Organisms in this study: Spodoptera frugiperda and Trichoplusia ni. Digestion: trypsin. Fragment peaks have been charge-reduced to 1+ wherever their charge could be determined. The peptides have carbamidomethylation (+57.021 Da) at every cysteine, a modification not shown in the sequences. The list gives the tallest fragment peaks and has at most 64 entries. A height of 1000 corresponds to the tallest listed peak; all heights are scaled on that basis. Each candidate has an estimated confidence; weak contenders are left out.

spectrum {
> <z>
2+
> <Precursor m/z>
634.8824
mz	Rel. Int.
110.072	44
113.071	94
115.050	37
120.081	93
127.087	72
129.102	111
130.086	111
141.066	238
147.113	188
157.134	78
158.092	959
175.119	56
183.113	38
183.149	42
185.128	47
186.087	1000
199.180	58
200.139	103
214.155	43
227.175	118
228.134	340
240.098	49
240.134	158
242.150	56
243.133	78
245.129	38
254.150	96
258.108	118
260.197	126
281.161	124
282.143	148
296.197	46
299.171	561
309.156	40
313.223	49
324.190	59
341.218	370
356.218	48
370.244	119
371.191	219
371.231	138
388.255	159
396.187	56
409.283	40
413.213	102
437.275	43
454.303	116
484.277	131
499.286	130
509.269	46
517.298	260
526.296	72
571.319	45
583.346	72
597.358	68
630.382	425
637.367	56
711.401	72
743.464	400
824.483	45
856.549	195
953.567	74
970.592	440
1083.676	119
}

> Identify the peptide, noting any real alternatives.
NAINLLLEQIK
Chance of being right: 0.99

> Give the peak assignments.
129.102 (y1-H2O+); 130.086 (y1-NH3+); 147.113 (y1+); 157.134 (int AI-CO); 158.092 (a2+); 185.128 (int AI); 186.087 (b2+); 199.180 (int LL-CO); 200.139 (int IN-CO); 214.155 (int QI-CO); 227.175 (int LL); 228.134 (int IN); 240.098 (int EQ-H2O); 242.150 (int QI); 243.133 (int LE); 258.108 (int EQ); 260.197 (y2+); 281.161 (b3-H2O+); 282.143 (b3-NH3+); 299.171 (b3+); 341.218 (int INL); 356.218 (int LLE); 370.244 (y3-H2O+); 371.191 (int LEQ); 371.231 (y3-NH3+); 388.255 (y3+); 396.187 (b4-NH3+); 413.213 (b4+); 454.303 (int INLL); 484.277 (int LLEQ); 499.286 (y4-H2O+); 509.269 (b5-NH3+); 517.298 (y4+); 526.296 (b5+); 630.382 (y5+); 743.464 (y6+); 856.549 (y7+); 953.567 (y8-NH3+); 970.592 (y8+); 1083.676 (y9+)

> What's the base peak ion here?
m/z 186.087, ion b2+, the first 2 residues (NA), charge 1+.

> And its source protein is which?
Midasin (LOC118265815, A0A9R0DP61, Spodoptera frugiperda), residues 1625 to 1635; the same sequence is also encoded elsewhere (other genes: 1).